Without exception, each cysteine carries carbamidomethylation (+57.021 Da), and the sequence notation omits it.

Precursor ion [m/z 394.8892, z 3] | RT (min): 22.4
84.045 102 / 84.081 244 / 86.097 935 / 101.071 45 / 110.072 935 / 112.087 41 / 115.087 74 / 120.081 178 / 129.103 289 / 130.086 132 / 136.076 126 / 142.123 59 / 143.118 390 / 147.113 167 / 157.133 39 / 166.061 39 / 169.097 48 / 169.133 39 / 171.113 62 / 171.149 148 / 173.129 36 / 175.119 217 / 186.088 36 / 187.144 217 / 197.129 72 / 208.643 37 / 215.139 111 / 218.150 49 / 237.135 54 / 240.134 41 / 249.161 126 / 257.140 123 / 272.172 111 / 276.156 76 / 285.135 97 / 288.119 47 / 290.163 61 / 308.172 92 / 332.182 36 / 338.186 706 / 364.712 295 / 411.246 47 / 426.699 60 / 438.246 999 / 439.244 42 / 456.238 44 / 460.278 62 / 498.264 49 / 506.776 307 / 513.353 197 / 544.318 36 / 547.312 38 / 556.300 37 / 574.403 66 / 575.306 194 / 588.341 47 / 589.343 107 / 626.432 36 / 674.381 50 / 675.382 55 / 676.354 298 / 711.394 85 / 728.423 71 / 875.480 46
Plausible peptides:
#1 AVHFGSGVRPR [0.99]
Intensity explained: 51% | Bond coverage: 5 of 10 | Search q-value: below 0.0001 | Measured neutral mass: 1181.646 Da
Explained peaks:
y1 175.119
y2 272.172
y7 728.423
y7^2 364.712
y8 875.480
y8^2 438.246
y9^2 506.776
y9^3 338.186
b2 171.113
b3 308.172
y3-NH3 411.246
y7-NH3 711.394
y9-NH3^2 498.264
b3-H2O 290.163
a2 143.118
internal VH 237.135
internal HF-CO 257.140
internal HF 285.135
H immonium 110.072
R-NH3 immonium 112.087
F immonium 120.081

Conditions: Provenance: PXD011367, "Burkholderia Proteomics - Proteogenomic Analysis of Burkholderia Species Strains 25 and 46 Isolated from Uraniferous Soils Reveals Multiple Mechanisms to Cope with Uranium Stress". Biological source: Burkholderia sp. H5.7(2011). Sample details: strain: SRS-46; genome: SAMN08567954; material: cells; treatment: untreated (no uranium); dose: 0 µM uranium; time: 1 day; medium: 4 M medium with 0.04% yeast extract. The proteins underwent trypsin digestion. The instrument used was Q Exactive.